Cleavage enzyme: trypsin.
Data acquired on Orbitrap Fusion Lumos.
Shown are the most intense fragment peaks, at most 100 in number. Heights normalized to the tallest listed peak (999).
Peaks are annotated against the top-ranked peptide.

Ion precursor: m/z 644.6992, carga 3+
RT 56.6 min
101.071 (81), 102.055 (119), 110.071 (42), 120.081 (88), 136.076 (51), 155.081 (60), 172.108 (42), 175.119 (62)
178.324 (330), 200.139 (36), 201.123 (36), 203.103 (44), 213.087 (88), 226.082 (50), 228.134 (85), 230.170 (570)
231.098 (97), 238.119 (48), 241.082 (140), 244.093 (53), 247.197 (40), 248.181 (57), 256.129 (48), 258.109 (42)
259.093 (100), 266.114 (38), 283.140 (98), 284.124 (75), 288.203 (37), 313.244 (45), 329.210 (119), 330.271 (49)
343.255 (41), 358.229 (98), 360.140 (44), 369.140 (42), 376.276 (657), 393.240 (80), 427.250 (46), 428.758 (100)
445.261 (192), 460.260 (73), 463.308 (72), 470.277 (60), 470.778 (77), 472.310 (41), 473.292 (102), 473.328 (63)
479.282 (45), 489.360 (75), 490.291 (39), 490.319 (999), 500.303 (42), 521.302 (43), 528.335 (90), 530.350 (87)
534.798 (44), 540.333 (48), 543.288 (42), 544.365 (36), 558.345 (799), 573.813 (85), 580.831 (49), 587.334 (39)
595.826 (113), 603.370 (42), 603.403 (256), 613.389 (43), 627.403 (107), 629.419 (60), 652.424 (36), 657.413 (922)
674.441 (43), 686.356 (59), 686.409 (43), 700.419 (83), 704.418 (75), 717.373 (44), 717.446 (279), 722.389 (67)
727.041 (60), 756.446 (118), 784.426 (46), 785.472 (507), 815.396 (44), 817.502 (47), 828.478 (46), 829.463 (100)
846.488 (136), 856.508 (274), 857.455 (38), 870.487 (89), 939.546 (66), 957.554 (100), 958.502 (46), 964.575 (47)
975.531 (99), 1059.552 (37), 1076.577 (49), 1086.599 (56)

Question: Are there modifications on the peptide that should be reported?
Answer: Yes, it carries a TMT 6/10/11-plex tag on the N-terminus and a TMT 6/10/11-plex tag on K13.

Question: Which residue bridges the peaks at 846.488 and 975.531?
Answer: Here the gap is 129.043, a match for glutamate (E) with its residue mass of 129.043.

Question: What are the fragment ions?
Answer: 490.319 [y2+] | 657.413 [b4+] | 558.345 [b3+] | 376.276 [y1+] | 230.170 [intact tag] | 785.472 [b5+] | 717.446 [y4+] | 856.508 [b6+] | 603.403 [y3+] | 445.261 [b2+] | 241.082 [EE-H2O internal] | 846.488 [y5+] | 102.055 [imm. E] | 473.292 [y2-NH3+] | 259.093 [EE internal] | 829.463 [y5-NH3+] | 957.554 [b7+] | 975.531 [y6+] | 358.229 [b1+] | 231.098 [TE internal] | 213.087 [TE-H2O internal] | 530.350 [a3+] | 228.134 [VQ internal] | 700.419 [y4-NH3+] | 101.071 [imm. Q] | 939.546 [b7-H2O+] | 629.419 [a4+] | 1086.599 [b8+] | 244.093 [EN internal] | 226.082 [EN-H2O internal] | 1076.577 [y7+] | 540.333 [b3-H2O+] | 427.250 [b2-H2O+] | 958.502 [y6-NH3+] | 828.478 [y5-H2O+] | 360.140 [TEE internal] | 203.103 [TE-CO internal] | 472.310 [y2-H2O+] | 1059.552 [y7-NH3+] | 200.139 [VQ-CO internal] | 201.123 [SL internal]

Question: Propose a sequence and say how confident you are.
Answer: (+229.16)-QSLVQATEENLNK(+229.16) (very high)

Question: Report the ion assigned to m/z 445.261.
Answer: The peak at m/z 445.261 is b2+: the first 2 residues (QS), charge 1+.

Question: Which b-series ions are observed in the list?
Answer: b1, b2, b3, b4, b5, b6, b7 and b8.